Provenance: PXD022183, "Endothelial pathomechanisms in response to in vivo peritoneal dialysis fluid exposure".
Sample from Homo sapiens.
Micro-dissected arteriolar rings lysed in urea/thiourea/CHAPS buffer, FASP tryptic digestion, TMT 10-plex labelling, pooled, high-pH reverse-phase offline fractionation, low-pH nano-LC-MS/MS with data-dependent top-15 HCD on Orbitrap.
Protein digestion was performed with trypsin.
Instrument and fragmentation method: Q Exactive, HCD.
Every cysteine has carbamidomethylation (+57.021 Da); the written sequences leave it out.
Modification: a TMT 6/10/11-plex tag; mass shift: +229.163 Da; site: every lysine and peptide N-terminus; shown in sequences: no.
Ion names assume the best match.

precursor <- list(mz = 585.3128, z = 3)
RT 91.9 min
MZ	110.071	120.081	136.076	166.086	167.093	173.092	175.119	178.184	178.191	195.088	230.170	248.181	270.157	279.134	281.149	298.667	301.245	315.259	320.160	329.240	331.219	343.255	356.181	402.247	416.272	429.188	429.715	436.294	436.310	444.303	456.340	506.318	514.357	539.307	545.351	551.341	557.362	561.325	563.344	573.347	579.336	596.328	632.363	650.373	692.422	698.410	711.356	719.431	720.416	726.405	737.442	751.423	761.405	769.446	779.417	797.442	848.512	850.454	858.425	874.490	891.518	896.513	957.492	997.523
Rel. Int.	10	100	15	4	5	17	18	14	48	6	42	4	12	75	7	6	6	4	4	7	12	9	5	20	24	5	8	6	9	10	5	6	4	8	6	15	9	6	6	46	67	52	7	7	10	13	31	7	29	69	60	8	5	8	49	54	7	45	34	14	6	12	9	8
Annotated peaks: 175.119 = y1 +R | 402.247 = y4 +GGI | 539.307 = y5 +H | 270.157 = y5^2 | 596.328 = y6 +G | 298.667 = y6^2 | 711.356 = y7 +D | 356.181 = y7^2 | 858.425 = y8 +F | 429.715 = y8^2 | 957.492 = y9 +V | 329.240 = b1 +V | 416.272 = b2 +S | 579.336 = b3 +Y | 726.405 = b4 +F | 797.442 = b5 +A | 896.513 = b6 +V | 561.325 = b3-H2O | 301.245 = a1 | 551.341 = a3 | 698.410 = a4 | 769.446 = a5 | 167.093 = internal-GH-CO | 195.088 = internal-GH | 110.071 = H immonium | 120.081 = F immonium | 136.076 = Y immonium | 230.170 = tag ion
Peptide candidates:
1) VSYFAVFDGHGGIR [high, 99%]
Modified residues: only the fixed ones; Monoisotopic mass: 1752.9150 Da; Precursor error: +0.9 ppm; From protein: Integrin-linked kinase-associated serine/threonine phosphatase 2C (ILKAP, Q9H0C8); Location: 145-158; Protein's organism: Homo sapiens